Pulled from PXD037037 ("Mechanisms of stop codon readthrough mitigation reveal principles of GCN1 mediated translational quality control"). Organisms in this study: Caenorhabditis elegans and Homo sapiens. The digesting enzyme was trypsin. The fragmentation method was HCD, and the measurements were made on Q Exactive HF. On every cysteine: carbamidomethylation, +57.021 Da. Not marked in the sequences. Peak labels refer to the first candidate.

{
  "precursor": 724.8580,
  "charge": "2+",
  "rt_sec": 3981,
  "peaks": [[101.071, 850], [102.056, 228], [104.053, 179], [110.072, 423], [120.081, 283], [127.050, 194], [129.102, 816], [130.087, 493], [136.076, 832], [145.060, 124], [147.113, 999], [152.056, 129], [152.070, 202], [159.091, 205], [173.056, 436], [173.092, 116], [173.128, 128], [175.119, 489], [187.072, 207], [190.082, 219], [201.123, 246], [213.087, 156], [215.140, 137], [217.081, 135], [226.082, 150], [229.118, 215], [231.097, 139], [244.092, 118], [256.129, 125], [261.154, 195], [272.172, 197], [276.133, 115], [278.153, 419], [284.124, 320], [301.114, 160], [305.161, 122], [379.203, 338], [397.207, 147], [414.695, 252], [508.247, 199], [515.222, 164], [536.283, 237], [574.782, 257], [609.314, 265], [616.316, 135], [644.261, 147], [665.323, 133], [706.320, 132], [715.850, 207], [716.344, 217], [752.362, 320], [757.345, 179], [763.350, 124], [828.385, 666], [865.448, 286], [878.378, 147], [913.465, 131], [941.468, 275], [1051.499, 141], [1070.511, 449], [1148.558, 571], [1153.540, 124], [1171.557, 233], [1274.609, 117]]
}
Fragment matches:
  102.056 Imm-E
  104.053 Imm-M
  129.102 y1-18
  130.087 y1-17
  147.113 y1
  278.153 y2
  379.203 y3
  414.695 b7^2+
  508.247 y4
  515.222 b4
  644.261 b5
  715.850 precursor-18^2+
  716.344 precursor-17^2+
  757.345 b6
  828.385 b7
  941.468 b8
  1070.511 b9
  1153.540 b10-18
  1171.557 b10
Hits:
* NREDELAIETMK (confidence 95%)
Mods: none
Calculated mass: 1447.6977 Da
Precursor error: +2.6 ppm
Likely also present: GDQPGELSEFQNK (2+), giving b2 173.056, y2 261.154, b3 301.114, y4 536.283, y5 665.323, y6 752.362, y9 1051.499, y10 1148.558